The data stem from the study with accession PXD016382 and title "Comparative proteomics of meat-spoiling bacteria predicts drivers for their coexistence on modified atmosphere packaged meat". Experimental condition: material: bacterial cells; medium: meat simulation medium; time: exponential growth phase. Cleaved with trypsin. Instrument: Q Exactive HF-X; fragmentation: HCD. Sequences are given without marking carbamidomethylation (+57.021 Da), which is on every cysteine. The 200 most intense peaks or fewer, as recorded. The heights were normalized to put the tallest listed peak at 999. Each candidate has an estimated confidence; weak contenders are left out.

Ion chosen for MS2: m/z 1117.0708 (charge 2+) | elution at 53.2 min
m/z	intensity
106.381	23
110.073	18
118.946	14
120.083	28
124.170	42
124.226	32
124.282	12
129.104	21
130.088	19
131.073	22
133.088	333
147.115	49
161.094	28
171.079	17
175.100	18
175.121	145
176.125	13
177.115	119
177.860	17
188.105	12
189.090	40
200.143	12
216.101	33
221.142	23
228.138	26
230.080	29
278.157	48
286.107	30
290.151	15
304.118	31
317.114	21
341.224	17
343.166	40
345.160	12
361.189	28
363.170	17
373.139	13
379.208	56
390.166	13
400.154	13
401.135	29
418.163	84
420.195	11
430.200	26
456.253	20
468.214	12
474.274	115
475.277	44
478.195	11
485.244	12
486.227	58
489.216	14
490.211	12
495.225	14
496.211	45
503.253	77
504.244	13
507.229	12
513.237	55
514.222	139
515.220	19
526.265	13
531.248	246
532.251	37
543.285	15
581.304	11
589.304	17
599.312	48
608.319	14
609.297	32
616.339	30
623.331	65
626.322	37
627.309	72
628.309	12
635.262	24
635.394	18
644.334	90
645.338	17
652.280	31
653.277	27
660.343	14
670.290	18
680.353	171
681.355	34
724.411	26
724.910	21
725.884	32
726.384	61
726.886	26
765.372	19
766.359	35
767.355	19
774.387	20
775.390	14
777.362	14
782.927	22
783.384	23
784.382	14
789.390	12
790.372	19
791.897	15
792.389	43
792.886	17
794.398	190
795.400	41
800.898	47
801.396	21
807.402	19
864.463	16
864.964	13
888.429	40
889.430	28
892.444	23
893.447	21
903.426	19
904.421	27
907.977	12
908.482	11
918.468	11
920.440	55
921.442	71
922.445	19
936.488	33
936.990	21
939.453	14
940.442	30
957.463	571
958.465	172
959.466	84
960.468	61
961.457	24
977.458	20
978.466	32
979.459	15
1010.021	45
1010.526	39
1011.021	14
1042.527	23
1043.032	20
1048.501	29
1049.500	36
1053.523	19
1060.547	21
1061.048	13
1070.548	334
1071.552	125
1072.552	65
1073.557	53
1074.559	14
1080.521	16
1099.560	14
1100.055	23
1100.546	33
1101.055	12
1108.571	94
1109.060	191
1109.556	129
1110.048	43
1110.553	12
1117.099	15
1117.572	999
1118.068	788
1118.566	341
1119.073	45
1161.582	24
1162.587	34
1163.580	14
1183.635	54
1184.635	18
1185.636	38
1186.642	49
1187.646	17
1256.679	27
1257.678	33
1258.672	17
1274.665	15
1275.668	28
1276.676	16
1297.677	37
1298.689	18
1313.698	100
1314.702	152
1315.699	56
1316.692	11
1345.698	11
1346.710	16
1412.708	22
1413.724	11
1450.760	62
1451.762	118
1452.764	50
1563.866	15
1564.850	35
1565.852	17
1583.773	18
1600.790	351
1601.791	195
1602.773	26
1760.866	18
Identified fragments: [(175.12, "y1"), (290.15, "y2"), (361.19, "y3"), (474.27, "y4"), (589.30, "y5"), (660.34, "y6"), (774.39, "y7"), (888.43, "y8"), (1185.64, "y11"), (1256.68, "y12"), (1313.70, "y13"), (1450.76, "y14"), (725.88, "y14++"), (216.10, "b2"), (363.17, "b3"), (420.20, "b4"), (507.23, "b5"), (670.29, "b6"), (783.38, "b7"), (920.44, "b8"), (977.46, "b9"), (1048.50, "b10"), (1161.58, "b11"), (1274.67, "b12"), (1345.70, "b13"), (345.16, "b3-H2O"), (489.22, "b5-H2O"), (652.28, "b6-H2O"), (765.37, "b7-H2O"), (766.36, "b7-NH3"), (188.11, "a2"), (892.44, "a8"), (110.07, "immonium H"), (120.08, "immonium F"), (176.13, "y1 13C"), (475.28, "y4 13C"), (767.36, "b7-NH3 13C"), (775.39, "y7 13C"), (784.38, "b7 13C"), (889.43, "y8 13C"), (893.45, "a8 13C"), (1049.50, "b10 13C"), (1162.59, "b11 13C"), (1163.58, "b11 13C2"), (1186.64, "y11 13C"), (1187.65, "y11 13C2"), (1257.68, "y12 13C"), (1258.67, "y12 13C2"), (1314.70, "y13 13C"), (1315.70, "y13 13C2"), (1316.69, "y13 13C3"), (1346.71, "b13 13C")]
Putative peptide: NTFGSYLHGALLANNADLADR
Chance of being right: 0.90
PTMs: none
Molecular formula: C97H149N29O32
Backbone bonds with an ion: 19 of 20
Protein match: Lipid II isoglutaminyl synthase (glutamine-hydrolyzing) subunit GatD (gatD, A0A2X0RZ09)
Protein's organism: Brochothrix thermosphacta
Measured neutral mass: 2232.127 Da